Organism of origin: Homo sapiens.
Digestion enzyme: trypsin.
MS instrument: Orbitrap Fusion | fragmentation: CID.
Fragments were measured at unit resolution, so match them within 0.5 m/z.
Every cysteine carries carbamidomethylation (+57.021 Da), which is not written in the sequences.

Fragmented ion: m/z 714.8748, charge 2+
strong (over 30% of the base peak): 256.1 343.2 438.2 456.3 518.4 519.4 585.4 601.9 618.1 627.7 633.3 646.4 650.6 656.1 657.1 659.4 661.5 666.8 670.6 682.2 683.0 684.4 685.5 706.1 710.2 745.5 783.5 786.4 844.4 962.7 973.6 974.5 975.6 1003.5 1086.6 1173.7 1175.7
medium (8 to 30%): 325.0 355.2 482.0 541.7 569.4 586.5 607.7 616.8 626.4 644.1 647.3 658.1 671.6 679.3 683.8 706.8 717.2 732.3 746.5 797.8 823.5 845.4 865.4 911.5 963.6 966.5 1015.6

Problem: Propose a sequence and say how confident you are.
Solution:
1. SPASIEVVKPMEAA (99%)

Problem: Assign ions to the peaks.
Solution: y(9) = 973.6, y(8) = 844.4, y(5) = 518.4, y(9) isotope = 974.5, b(7) = 684.4, y(7) = 745.5, b(13)++ = 670.6, y(6) = 646.4, b(6) = 585.4, y(11) = 1173.7, y(10) = 1086.6, b(4) = 343.2, b(3) = 256.1, b(8) = 783.5, b(5) = 456.3, p-H2O++ = 706.1, b(4)-H2O = 325.0, b(9) = 911.5, y(8) isotope = 845.4, y(7) isotope = 746.5

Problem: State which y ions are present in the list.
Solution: y5, y6, y7, y8, y9, y10 and y11.

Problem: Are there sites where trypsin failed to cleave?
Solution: Missed cleavages: none.

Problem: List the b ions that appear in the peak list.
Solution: b3, b4, b5, b6, b7, b8, b9 and b13.

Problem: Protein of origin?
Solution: Guanine nucleotide-binding protein-like 3 (GNL3, Q9BVP2), residues 324 to 337.